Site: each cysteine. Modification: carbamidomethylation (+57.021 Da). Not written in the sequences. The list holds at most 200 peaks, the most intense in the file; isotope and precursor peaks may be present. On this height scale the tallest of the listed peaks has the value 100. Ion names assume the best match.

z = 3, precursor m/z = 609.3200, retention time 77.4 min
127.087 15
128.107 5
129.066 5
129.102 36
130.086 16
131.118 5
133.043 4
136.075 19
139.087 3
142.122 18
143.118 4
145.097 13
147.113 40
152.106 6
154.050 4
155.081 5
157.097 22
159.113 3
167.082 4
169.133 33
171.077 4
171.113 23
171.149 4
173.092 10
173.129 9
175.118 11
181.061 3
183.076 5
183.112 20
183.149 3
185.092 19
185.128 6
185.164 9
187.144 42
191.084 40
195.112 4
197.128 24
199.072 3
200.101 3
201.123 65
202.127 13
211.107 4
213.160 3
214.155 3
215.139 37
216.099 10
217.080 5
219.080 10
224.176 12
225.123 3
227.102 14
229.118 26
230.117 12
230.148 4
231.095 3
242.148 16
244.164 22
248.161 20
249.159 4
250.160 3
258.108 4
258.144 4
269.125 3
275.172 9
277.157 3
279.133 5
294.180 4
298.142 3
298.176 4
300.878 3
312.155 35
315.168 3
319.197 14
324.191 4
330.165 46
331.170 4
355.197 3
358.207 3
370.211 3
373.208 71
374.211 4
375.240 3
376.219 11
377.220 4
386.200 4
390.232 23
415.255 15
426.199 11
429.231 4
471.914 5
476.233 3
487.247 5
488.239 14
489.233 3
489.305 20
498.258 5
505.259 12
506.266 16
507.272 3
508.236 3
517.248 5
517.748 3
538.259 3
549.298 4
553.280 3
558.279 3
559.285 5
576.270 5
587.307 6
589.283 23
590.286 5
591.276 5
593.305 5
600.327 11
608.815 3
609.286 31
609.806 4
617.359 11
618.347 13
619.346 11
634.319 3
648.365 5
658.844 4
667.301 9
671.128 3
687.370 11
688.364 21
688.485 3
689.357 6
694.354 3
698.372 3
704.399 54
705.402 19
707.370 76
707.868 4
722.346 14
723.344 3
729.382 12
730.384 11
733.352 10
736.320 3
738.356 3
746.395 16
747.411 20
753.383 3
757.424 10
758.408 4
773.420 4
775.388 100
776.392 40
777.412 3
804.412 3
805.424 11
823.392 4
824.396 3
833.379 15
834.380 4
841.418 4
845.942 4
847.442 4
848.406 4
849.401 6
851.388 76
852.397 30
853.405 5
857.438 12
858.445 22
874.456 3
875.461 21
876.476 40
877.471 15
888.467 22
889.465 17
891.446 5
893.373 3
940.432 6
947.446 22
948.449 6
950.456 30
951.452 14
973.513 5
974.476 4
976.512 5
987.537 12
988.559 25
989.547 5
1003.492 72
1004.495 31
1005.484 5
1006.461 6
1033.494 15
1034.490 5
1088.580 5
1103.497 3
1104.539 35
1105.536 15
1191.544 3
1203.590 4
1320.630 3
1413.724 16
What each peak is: 129.102 = y1-H2O | 130.086 = y1-NH3 | 147.113 = y1 | 157.097 = a2 | 167.082 = b2-H2O | 185.092 = b2 | 230.148 = y2-H2O | 242.148 = int VAA | 248.161 = y2 | 298.176 = b3 | 312.155 = int EVT-H2O | 315.168 = int SQV | 319.197 = y3 | 330.165 = int EVT | 331.170 = int EVT M+1 | 370.211 = int QVAA | 373.208 = y4-NH3 | 374.211 = y4-NH3 M+1 | 386.200 = int ASQV | 390.232 = y4 | 426.199 = b8^2+ | 489.305 = y5 | 506.266 = b5 | 507.272 = b5 M+1 | 517.248 = b10-H2O^2+ | 517.748 = b10-H2O^2+ M+1 | 593.305 = b6 | 600.327 = y6-NH3 | 617.359 = y6 | 687.370 = y7-NH3 | 694.354 = a7 | 704.399 = y7 | 705.402 = y7 M+1 | 722.346 = b7 | 723.344 = b7 M+1 | 757.424 = y8-H2O | 758.408 = y8-NH3 | 823.392 = a8 | 824.396 = a8 M+1 | 833.379 = b8-H2O | 834.380 = b8-H2O M+1 | 851.388 = b8 | 852.397 = b8 M+1 | 853.405 = b8 M+2 | 876.476 = y9 | 877.471 = y9 M+1 | 950.456 = b9 | 951.452 = b9 M+1 | 1033.494 = b10-H2O | 1034.490 = b10-H2O M+1 | 1104.539 = b11-H2O | 1105.536 = b11-H2O M+1
Proposed sequence: (ac)-AALAHSEEVTASQVAATK
Match probability: 0.99
Modified residues: acetylation on the N-terminus
Elemental formula: C77H128N22O29
Matched intensity: 36%
Protein: Plectin (PLEC, Q15149)
Location: 2744-2761
Taxon: Homo sapiens
Residues the ladder does not order: A1-A2, A4-H5, T10-A11

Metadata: Derived from Homo sapiens. Recorded for this sample: strain: OVISE; material: cultured cells; genotype: ARID1A mutant with tet-inducible wild-type ARID1A; treatment: vehicle (DMSO); time: 96 h; medium: RPMI 1640 with 10% fetal calf serum. Peptides were generated by digestion with trypsin. Ions fragmented via HCD.